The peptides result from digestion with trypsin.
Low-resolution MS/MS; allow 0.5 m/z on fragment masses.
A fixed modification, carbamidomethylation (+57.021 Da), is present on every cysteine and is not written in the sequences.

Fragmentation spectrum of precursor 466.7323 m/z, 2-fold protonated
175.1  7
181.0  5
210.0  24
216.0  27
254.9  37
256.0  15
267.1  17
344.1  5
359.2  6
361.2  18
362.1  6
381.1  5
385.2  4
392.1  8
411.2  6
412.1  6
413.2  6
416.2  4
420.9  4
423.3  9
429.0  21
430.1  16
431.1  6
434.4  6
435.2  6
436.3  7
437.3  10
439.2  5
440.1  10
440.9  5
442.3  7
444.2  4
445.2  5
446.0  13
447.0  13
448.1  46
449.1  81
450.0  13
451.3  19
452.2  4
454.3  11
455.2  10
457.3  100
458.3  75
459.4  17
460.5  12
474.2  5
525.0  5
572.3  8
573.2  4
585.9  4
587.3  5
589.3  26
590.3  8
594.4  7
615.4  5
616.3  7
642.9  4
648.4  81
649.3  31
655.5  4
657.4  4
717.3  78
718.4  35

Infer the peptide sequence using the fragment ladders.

Precursor record: m/z 466.7323 | charge 2+ | neutral mass 931.450 Da.

y ions, from the C-terminus, starting at water plus a proton (19.018):
y1 175.1: +156.1 = R
y2 361.2: +186.1 = W
y3 474.2: +113.0 = L/I
y4 589.3: +115.1 = D
y5 717.3: +128.0 = K/Q
Gap between the last y ion and the whole peptide (MH+): 215.2 = possibly K/Q + S, or N + T

b series, read from the N-terminus, beginning at a proton (1.007):
b2 216.0: +215.0 = possibly K/Q + S, or N + T
b? 572.3: +356.3 = an unresolved gap
Last b ion to MH+ minus water: 342.1 = possibly R + W

What the steps support is [gap 215.0](K/Q)DLWR; they leave the rest open. L is written for L/I.

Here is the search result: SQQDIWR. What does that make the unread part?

Gap 215.0 -> SQ (215.091)
Peptide mass: 931.451 Da (calculated).

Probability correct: 99%
Annotated peaks:
- y1, 175.1
- b2, 216.0
- y5^2, 359.2
- y2, 361.2
- y2 iso1, 362.1
- y6^2, 423.3
- y3, 474.2
- b5, 572.3
- b5 iso1, 573.2
- y4, 589.3
- y4 iso1, 590.3
- y5, 717.3
- y5 iso1, 718.4